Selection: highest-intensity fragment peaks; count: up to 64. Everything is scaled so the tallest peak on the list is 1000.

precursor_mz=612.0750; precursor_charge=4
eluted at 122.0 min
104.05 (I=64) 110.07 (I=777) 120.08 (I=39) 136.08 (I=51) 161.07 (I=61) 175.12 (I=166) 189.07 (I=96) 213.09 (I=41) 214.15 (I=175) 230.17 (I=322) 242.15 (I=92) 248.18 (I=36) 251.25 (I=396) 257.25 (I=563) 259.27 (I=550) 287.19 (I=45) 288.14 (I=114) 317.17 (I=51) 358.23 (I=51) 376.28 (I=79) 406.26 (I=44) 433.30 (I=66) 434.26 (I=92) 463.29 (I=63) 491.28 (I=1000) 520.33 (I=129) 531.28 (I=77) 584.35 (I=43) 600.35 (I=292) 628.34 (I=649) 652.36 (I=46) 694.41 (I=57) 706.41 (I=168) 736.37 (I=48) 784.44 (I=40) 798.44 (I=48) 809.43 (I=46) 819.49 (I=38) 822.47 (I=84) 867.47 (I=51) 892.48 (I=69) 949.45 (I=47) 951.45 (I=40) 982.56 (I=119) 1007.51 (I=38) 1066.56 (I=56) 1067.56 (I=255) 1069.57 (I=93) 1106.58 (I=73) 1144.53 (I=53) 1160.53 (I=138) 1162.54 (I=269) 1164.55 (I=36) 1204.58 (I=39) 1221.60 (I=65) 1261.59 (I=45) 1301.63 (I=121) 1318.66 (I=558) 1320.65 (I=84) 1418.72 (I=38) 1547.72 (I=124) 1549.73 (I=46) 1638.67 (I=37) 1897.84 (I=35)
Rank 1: [+229.1629]-GFGHIGMVVPDVDK[+229.1629]AC[+57.0215]ER [near certain]
Molecular formula: C101[13C]8H175N27[15N]2O30S2; Explained intensity: 53%; Source protein: Aldoketomutase (MGAL_10B070700, A0A8B6DVH0); Protein positions: 104-121; Neutral mass: 2444.271 Da; Order not fixed by the main ion series: I5-G6, M7-V9, K14-E17
Peak assignments:
104.05,M immonium
110.07,H immonium
120.08,F immonium
161.07,int GM-CO
175.12,y1
189.07,int GM
213.09,int PD
230.17,intact tag
287.19,b1
288.14,int GMV
406.26,a2
434.26,b2
463.29,a3
491.28,b3
600.35,a4
628.34,b4
784.44,int PDVDK[+229.1629]
798.44,b6
892.48,y5
1007.51,y6
1106.58,y7
1204.58,y8-NH3
1221.60,y8
1301.63,y9-NH3
1318.66,y9

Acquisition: Material from Mytilus galloprovincialis was analysed. Experimental condition: run type: fraction series; material: gills; mixed conditions: control, solvent control (acetone) and TDCPP 10 µg/L at 7 and 28 days; extract: high pH reversed-phase peptide fraction; fraction: fraction 6. The protein sample was treated with trypsin for digestion. Data were collected on LTQ Orbitrap Elite.